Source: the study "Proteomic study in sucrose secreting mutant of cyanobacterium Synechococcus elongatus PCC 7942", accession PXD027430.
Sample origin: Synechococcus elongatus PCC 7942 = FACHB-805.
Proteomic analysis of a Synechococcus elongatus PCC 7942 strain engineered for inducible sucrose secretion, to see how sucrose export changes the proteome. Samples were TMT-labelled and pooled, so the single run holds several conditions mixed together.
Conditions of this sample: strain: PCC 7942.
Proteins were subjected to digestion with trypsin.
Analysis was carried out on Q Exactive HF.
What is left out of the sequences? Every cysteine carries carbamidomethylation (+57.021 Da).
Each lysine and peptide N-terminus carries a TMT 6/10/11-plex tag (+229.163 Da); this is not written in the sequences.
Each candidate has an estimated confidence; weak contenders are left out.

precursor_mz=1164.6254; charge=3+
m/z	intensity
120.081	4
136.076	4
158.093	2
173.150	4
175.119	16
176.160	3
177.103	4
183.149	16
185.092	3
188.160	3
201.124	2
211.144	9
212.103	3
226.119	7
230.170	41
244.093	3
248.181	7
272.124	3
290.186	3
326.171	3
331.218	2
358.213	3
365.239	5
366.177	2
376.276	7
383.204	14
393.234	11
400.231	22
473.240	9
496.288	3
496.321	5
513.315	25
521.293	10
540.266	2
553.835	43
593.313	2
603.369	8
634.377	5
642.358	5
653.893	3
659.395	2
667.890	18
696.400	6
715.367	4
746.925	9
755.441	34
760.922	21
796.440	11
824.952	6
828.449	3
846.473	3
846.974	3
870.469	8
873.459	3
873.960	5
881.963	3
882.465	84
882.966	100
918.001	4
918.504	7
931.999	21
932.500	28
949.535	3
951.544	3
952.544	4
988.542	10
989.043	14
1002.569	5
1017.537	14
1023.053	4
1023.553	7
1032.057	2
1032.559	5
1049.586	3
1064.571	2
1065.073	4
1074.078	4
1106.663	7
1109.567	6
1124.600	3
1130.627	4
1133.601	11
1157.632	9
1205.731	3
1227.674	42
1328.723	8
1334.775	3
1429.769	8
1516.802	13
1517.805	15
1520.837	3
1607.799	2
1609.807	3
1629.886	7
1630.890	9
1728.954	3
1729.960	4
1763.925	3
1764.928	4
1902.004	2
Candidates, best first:
1) YQLKDVEGEAGDVLSTTPIFDLELPQR (99%)
Theoretical neutral mass: 3490.8601 Da; Backbone bonds with an ion: 25 of 26; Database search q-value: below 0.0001; Neutral mass: 3490.854 Da; Residues the ladder does not order: P25-Q26
Peaks accounted for: imm(F) 120.08, imm(Y) 136.08, y1-17 158.09, y1 175.12, internal-PI-28 183.15, internal-LS 201.12, internal-PI 211.14, internal-PQ 226.12, tag ion 230.17, internal-AGD 244.09, internal-GDV 272.12, internal-PIF 358.21, a1 365.24, y3-17 383.20, b1 393.23, y3 400.23, internal-PIFD 473.24, y4-17 496.29, b4^2+ 496.32, y4 513.32, b2 521.29, b5^2+ 553.84, b6^2+ 603.37, b3 634.38, y5 642.36, b7^2+ 667.89, b8^2+ 696.40, internal-PIFDLE 715.37, y6 755.44, b9^2+ 760.92, b10^2+ 796.44, b11^2+ 824.95, y7 870.47, b12-18^2+ 873.46, b12-17^2+ 873.96, b12^2+ 882.47, b12^2+ M+1 882.97, b13^2+ 932.00, b13^2+ M+1 932.50, b14^2+ 988.54, b14^2+ M+1 989.04, y8 1017.54, b15-18^2+ 1023.05, b15-17^2+ 1023.55, b15^2+ 1032.06, b15^2+ M+1 1032.56, b5 1106.66, b17-17^2+ 1124.60, y9 1130.63, b6 1205.73, y10 1227.67, y11 1328.72, b7 1334.78, y12 1429.77, y13 1516.80, y13 M+1 1517.81, b9 1520.84, y14 1629.89, b11-18 1630.89, y15 1728.95, y15 M+1 1729.96, b12 1763.93, b12 M+1 1764.93